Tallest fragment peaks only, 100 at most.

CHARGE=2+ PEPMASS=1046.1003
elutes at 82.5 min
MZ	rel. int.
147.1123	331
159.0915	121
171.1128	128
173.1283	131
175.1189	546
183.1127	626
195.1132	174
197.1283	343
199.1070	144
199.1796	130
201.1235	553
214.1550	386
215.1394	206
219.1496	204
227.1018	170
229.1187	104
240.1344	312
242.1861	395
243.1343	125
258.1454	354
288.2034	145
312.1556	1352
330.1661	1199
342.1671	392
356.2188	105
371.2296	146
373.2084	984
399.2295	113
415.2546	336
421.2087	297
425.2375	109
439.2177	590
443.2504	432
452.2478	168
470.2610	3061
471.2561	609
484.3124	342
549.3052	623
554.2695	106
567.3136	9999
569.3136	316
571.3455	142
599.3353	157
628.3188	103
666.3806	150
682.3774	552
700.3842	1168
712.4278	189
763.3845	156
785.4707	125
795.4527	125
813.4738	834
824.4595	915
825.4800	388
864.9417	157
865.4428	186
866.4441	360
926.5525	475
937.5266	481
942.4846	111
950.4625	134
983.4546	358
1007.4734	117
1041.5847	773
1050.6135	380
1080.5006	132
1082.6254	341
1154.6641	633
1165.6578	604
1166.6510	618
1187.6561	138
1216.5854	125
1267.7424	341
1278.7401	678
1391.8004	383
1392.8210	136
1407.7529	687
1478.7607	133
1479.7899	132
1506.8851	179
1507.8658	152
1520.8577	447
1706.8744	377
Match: LSEIKEILDIIGTVPPPEK
Confidence: confident
Modified residues: none; Chemical formula: C96H163N21O30; Precursor mass error: -0.7 ppm; Share of listed intensity explained: 80%; Bond coverage: 15 of 18; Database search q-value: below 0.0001; From protein: ATP synthase subunit d, mitochondrial (DPMN_025155, A0A9D4LQS5); Observed mass: 2090.186 Da; Residues whose order the peaks leave open: L1-S2, G12-T13, P17-E18
Peak annotations: 147.1123: y1 | 373.2084: y3 | 470.2610: y4 | 567.3136: y5 | 666.3806: y6 | 824.4595: y8 | 937.5266: y9 | 1050.6135: y10 | 1165.6578: y11 | 1278.7401: y12 | 1391.8004: y13 | 1520.8577: y14 | 201.1235: b2 | 330.1661: b3 | 443.2504: b4 | 571.3455: b5 | 700.3842: b6 | 813.4738: b7 | 926.5525: b8 | 1041.5847: b9 | 1154.6641: b10 | 1267.7424: b11 | 258.1454: y2-H2O | 452.2478: y4-H2O | 549.3052: y5-H2O | 183.1127: b2-H2O | 312.1556: b3-H2O | 425.2375: b4-H2O | 682.3774: b6-H2O | 795.4527: b7-H2O | 569.3136: b10-NH3++ | 1506.8851: b14-H2O | 1507.8658: b14-NH3 | 173.1283: a2 | 415.2546: a4 | 171.1128: internal IG | 195.1132: internal PP | 197.1283: internal VP | 199.1070: internal PE-CO | 215.1394: internal EI-CO | 227.1018: internal PE | 229.1187: internal LD | 242.1861: internal IK | 243.1343: internal EI | 356.2188: internal EIL | 371.2296: internal EIK | 421.2087: internal PPPE | 484.3124: internal IKEI | 1166.6510: y11 iso1

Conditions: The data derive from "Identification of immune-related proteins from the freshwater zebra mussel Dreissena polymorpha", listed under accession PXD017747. Source organism: Dreissena polymorpha. Digestion protease: trypsin. The mass spectrometer was Q Exactive HF.